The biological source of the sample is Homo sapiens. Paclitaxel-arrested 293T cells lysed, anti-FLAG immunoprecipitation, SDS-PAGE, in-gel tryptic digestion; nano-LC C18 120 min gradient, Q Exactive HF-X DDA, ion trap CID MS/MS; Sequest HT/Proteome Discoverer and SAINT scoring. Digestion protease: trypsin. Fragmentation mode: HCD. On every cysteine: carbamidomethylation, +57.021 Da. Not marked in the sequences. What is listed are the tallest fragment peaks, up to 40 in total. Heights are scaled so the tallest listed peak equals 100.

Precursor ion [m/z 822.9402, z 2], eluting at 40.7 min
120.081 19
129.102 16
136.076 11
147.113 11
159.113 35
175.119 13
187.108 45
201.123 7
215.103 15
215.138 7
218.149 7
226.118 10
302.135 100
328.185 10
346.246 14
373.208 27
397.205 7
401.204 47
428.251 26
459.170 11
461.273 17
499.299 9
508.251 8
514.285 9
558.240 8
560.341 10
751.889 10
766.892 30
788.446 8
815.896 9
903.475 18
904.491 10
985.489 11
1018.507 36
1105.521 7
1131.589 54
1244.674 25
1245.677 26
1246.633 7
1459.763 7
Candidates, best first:
- SVDVILDDDLVDKAK (99%)
Theoretical neutral mass: 1643.8618 Da; Intensity explained: 72%; Bonds covered: 12 of 14; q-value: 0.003; Protein match: DNA replication licensing factor MCM3 (MCM3, P25205); Residues: 216-230; Neutral mass: 1643.866 Da; Order not shown by the fragments: S1-V2, D9-L10
Annotation: 129.10: y1-H2O | 147.11: y1 | 159.11: a2 | 187.11: b2 | 201.12: y2-NH3 | 215.10: internal VD | 218.15: y2 | 302.14: b3 | 328.19: internal DVI | 346.25: y3 | 373.21: a4 | 401.20: b4 | 459.17: internal LDDD | 461.27: y4 | 514.29: b5 | 560.34: y5 | 788.45: y7 | 903.48: y8 | 1018.51: y9 | 1131.59: y10 | 1244.67: y11 | 1245.68: y11 13C